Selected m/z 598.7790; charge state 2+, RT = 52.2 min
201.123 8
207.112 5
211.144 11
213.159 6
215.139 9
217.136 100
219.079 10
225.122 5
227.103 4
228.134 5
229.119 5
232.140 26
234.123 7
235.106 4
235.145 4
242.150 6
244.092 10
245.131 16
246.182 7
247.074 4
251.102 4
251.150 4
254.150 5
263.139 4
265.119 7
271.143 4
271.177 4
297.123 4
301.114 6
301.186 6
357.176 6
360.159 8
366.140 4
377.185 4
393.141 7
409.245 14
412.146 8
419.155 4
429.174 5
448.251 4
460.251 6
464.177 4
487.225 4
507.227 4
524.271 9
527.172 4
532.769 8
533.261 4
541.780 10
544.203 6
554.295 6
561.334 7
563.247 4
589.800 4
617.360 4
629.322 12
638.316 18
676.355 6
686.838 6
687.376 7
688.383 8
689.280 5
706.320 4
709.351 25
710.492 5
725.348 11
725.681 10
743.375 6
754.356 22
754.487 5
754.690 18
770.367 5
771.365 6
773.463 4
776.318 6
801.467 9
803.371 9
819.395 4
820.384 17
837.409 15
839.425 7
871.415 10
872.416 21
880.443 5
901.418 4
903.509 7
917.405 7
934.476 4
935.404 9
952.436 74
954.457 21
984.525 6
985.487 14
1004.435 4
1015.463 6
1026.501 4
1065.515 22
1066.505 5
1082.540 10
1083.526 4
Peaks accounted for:
y2 +VK: 246.182
y3 +Y: 409.245
y4 +D: 524.271
y5 +N: 638.316
y6 +A: 709.351
y7 +Q: 837.409
y8 +D: 952.436
y9 +L: 1065.515
y9(2+): 533.261
b2 +ML: 245.131
b3 +D: 360.159
y7-H2O: 819.395
y7-NH3: 820.384
y8-NH3: 935.404
a2: 217.136
AND internal: 301.114
LDQ internal: 357.176
NDY internal: 393.141
DQAN internal: 429.174
ANDY internal: 464.177
Top hit: MLDQANDYVK (prob. 90%)
PTMs: none
Calculated mass: 1195.5543 Da
Bonds covered: 8 of 9
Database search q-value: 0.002
Neutral mass: 1195.543 Da
Cleavage: one end was not made by the enzyme

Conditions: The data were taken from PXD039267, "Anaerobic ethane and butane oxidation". Recorded for this sample: organism: enrichment culture dominated by Candidatus Alkanivorans nitratireducens; material: enrichment culture cells; treatment: butane and nitrate; time: Phase 2 (nitrite reduction after nitrate depletion); setting: anaerobic bioreactor. The enzyme used for digestion was trypsin. Fragmentation was carried out by HCD, with Q Exactive as the instrument.